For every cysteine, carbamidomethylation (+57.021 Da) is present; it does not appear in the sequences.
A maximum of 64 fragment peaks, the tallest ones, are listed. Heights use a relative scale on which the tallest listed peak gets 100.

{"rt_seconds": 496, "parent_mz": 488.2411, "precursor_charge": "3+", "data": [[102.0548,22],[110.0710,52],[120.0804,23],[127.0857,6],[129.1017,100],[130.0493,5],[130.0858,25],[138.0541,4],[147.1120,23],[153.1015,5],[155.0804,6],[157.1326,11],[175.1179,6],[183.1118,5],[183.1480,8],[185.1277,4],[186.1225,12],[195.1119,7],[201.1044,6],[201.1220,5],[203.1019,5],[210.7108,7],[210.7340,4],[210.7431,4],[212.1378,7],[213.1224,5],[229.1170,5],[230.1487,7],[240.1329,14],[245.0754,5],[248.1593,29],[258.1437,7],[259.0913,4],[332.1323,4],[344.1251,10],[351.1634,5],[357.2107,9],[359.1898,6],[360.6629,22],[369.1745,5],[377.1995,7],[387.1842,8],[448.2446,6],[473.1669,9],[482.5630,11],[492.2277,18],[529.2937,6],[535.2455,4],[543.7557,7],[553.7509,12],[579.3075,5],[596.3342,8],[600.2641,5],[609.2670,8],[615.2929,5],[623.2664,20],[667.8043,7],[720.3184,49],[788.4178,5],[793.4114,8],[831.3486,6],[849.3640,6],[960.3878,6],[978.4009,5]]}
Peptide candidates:
  KVEKEEPMDETK 0.98
Molecular formula: C61H103N15O24S | Calculated mass: 1461.7021 Da | Backbone bonds with an ion: 10 of 11 | Protein match: Heterogeneous nuclear ribonucleoprotein U-like protein 1 (LOC116303734, A0A6P8IS67) | Position in protein: 160-171 | Order not shown by the fragments: V2-E3
Ions assigned: 129.1017 [y1-H2O], 720.3184 [y6], 248.1593 [y2], 130.0858 [y1-NH3], 147.1120 [y1], 102.0548 [imm E], 360.6629 [y6(2+)], 623.2664 [y5], 492.2277 [y4], 240.1329 [EK-H2O internal], 553.7509 [y9(2+)], 482.5630 [precursor-NH3(3+)], 344.1251 [PMD internal], 473.1669 [EPMD internal], 357.2107 [b3], 609.2670 [y10-H2O(2+)], 596.3342 [b5-H2O], 387.1842 [EKE internal], 230.1487 [y2-H2O], 258.1437 [EK internal], 377.1995 [y3], 543.7557 [b9(2+)], 667.8043 [y11(2+)], 849.3640 [y7], 359.1898 [y3-H2O], 831.3486 [y7-H2O], 960.3878 [y8-H2O], 978.4009 [y8], 369.1745 [EKE-H2O internal], 201.1220 [VE-CO internal], 229.1170 [VE internal], 245.0754 [DE internal], 259.0913 [EE internal], 535.2455 [b9-NH3(2+)]

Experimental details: Source species: Actinia fragacea. Conditions of this sample: extract: SDT buffer protein extract, trypsin digest. Protease: trypsin. Data acquired on Q Exactive HF.